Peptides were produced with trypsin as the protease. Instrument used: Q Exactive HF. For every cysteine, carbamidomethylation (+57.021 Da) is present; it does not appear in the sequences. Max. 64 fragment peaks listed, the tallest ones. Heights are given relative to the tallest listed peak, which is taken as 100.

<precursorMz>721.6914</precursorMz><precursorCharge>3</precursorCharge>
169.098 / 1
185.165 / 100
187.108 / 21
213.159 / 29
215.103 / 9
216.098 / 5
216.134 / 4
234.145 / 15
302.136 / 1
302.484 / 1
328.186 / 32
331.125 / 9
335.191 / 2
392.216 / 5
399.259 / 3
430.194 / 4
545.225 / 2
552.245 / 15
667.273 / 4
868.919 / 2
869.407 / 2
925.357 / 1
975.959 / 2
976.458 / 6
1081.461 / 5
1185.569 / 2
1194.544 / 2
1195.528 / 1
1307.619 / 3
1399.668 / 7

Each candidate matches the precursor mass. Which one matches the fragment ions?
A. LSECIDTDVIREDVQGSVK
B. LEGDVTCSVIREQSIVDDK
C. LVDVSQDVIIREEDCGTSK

LVDVSQDVIIREEDCGTSK, listed as C. Tally of matched b and y ions: 0 for A, 0 for B and 13 for C.

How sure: 99%
Ion assignments:
234.145: y2 +SK
335.191: y3 +T
392.216: y4 +G
552.245: y5 +C
667.273: y6 +D
925.357: y8 +EE
1081.461: y9 +R
1194.544: y10 +I
1307.619: y11 +I
868.919: y15++
975.959: y17++ +DV
213.159: b2 +LV
328.186: b3 +D
216.134: y2-H2O
185.165: a2
169.098: internal VS-H2O
187.108: internal VS
215.103: internal VD
216.098: internal SQ
302.136: internal DVS
331.125: internal SQD
430.194: internal DVSQ